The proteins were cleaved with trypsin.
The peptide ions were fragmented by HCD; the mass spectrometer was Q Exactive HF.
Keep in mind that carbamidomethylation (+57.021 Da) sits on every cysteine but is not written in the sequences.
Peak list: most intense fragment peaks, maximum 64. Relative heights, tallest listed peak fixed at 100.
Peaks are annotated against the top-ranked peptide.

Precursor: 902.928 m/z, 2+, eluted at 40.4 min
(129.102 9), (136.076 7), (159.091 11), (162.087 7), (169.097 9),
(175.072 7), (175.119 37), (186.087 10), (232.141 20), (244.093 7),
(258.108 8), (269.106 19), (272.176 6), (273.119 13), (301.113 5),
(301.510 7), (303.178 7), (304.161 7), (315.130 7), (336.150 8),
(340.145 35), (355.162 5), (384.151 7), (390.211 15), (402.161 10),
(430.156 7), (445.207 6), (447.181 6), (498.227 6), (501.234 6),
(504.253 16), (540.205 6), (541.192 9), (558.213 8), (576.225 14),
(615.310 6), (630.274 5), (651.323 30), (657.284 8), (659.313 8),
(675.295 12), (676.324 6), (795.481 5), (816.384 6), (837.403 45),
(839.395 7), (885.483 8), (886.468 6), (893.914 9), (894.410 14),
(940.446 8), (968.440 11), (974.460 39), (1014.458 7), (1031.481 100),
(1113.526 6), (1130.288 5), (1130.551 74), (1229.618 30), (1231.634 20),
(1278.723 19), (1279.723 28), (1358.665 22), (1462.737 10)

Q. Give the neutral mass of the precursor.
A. The neutral mass is 1803.841 Da, from (m/z − 1.00728) × 2.

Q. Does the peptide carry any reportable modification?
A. Negative.

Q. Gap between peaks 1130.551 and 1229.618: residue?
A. A residue mass of 99.068, that of valine (V), matches the observed gap of 99.067.

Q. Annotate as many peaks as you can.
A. 175.119 -> y1, 303.178 -> y2, 390.211 -> y3, 504.253 -> y4, 651.323 -> y5, 837.403 -> y6, 974.460 -> y7, 1031.481 -> y8, 1130.551 -> y9, 1229.618 -> y10, 615.310 -> y10²⁺, 1358.665 -> y11, 175.072 -> b2, 447.181 -> b5, 576.225 -> b6, 675.295 -> b7, 968.440 -> b10, 1014.458 -> y8-NH3, 1113.526 -> y9-NH3, 244.093 -> b3-H2O, 301.113 -> b4-H2O, 430.156 -> b5-NH3, 558.213 -> b6-H2O, 657.284 -> b7-H2O, 940.446 -> a10, 893.914 -> p-H2O²⁺, 894.410 -> p-NH3²⁺, 186.087 -> int. GQ, 258.108 -> int. QE, 273.119 -> int. SGQ, 315.130 -> int. GQE, 402.161 -> int. SGQE, 159.091 -> W immonium

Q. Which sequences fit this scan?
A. SSSGQEVVGHWFNSQR, secure

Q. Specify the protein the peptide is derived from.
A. Ig-like domain-containing protein (OGH68_23120, A0ABY6IAQ6), residues 196 to 211.